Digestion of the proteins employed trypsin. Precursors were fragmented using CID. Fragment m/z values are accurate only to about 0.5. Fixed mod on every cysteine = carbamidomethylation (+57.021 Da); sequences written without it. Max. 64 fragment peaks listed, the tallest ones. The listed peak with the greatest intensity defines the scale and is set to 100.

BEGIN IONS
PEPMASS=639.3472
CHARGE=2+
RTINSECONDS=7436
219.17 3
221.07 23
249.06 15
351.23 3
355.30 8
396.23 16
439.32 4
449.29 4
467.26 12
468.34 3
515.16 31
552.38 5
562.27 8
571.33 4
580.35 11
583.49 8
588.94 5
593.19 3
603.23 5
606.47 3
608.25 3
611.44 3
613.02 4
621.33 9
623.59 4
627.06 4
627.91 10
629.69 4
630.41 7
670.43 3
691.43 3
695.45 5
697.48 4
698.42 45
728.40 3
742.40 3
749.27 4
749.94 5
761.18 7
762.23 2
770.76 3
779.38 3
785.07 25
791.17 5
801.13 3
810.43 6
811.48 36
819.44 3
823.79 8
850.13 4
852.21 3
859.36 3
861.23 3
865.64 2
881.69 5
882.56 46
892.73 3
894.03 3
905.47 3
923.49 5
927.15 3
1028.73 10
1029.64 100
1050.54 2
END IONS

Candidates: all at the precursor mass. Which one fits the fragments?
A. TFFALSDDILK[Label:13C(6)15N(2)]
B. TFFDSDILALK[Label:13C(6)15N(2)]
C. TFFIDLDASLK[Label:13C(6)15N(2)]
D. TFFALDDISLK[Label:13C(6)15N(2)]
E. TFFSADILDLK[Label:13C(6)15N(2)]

D, namely TFFALDDISLK[Label:13C(6)15N(2)].

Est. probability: 99%
Ions assigned: 1029.64 = y9, 882.56 = y8, 698.42 = y6, 811.48 = y7, 515.16 = y9^2, 221.07 = a2, 396.23 = b3, 249.06 = b2, 467.26 = b4, 580.35 = b5, 355.30 = y3, 562.27 = b5-18, 583.49 = y5, 630.41 = precursor-18^2, 810.43 = b7, 923.49 = b8, 695.45 = b6, 552.38 = a5, 449.29 = b4-18, 439.32 = a4, 468.34 = y4, 905.47 = b8-18